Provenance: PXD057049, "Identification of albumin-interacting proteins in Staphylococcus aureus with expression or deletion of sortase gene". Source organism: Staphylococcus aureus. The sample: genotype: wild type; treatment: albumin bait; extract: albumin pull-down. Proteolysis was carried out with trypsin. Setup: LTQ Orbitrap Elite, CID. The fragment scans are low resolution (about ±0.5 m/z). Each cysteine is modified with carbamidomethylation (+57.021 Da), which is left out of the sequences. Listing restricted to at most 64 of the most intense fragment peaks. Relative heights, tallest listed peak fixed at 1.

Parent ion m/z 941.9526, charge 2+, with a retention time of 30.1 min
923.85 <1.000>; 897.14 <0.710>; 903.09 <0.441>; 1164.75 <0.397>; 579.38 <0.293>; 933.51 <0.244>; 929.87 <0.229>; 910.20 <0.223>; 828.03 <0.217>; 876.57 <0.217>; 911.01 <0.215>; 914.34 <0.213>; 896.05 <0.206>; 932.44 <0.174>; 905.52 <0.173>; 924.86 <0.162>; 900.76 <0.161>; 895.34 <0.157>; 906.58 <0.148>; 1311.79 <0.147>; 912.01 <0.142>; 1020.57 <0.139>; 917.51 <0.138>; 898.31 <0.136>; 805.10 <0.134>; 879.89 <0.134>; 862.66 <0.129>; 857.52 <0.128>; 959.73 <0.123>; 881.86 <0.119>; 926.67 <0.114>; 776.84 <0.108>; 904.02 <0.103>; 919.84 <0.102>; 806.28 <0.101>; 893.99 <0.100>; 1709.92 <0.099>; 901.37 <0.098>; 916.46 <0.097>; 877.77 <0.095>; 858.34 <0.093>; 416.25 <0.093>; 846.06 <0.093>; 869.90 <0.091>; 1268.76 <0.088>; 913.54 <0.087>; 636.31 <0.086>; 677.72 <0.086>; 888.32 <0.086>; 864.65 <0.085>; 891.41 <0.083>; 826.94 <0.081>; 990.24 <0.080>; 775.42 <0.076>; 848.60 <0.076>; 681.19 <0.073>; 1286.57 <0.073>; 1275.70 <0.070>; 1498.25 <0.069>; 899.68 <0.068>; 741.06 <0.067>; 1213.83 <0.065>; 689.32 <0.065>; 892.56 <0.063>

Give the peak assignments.
416.25 y4 | 579.38 y5 | 869.90 y18 2+ | 876.57 y8 | 916.46 y9-NH3 | 932.44 b11-H2O | 1020.57 y10 | 1164.75 y12 | 1286.57 b15-H2O | 1311.79 y13

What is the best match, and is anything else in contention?
#1 SGADGALM[+15.9949]SGSGPTVYGLAR (near certain)

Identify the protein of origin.
Putative 4-diphosphocytidyl-2-C-methyl-D-erythritol kinase (SAV0495, P65180), residues 237 to 256.